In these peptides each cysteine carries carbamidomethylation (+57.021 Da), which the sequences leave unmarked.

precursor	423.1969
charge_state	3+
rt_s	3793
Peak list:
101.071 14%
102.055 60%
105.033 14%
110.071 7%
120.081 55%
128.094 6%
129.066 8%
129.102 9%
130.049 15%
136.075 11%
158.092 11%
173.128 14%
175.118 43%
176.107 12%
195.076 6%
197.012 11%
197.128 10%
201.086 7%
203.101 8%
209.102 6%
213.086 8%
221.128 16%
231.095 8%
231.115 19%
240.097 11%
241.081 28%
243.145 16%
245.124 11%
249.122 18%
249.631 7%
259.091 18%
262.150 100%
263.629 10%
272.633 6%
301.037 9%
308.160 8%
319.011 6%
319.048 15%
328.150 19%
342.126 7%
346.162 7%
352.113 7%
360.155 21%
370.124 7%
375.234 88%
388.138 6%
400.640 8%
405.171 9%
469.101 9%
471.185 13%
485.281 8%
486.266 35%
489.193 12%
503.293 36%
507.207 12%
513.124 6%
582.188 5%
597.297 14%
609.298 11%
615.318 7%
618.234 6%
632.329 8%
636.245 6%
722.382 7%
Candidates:
1. FTEEEEQLSR (very high)
Mods: none
Chemical formula: C53H82N14O22
Error: -3.1 ppm
Bonds covered: 7 of 9
From protein: Cocaine esterase (CES2, O00748)
Organism: Homo sapiens
Neutral mass: 1266.569 Da
Order taken from the database: F1-T2
Annotated peaks: {"175.12": "y1+", "262.15": "y2+", "375.23": "y3+", "503.29": "y4+", "632.33": "y5+", "249.12": "b2+", "507.21": "b4+", "636.25": "b5+", "158.09": "y1-NH3+", "245.12": "y2-NH3+", "485.28": "y4-H2O+", "486.27": "y4-NH3+", "243.15": "y4-H2O++", "308.16": "y5-NH3++", "231.12": "b2-H2O+", "360.16": "b3-H2O+", "489.19": "b4-H2O+", "618.23": "b5-H2O+", "221.13": "a2+", "203.10": "internal TE-CO", "213.09": "internal TE-H2O", "231.10": "internal TE", "241.08": "internal EE-H2O", "259.09": "internal EE", "101.07": "immonium Q", "102.06": "immonium E", "120.08": "immonium F"}

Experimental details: The sample analysed here came from Homo sapiens. The digesting enzyme was trypsin. Ion dissociation was performed by HCD.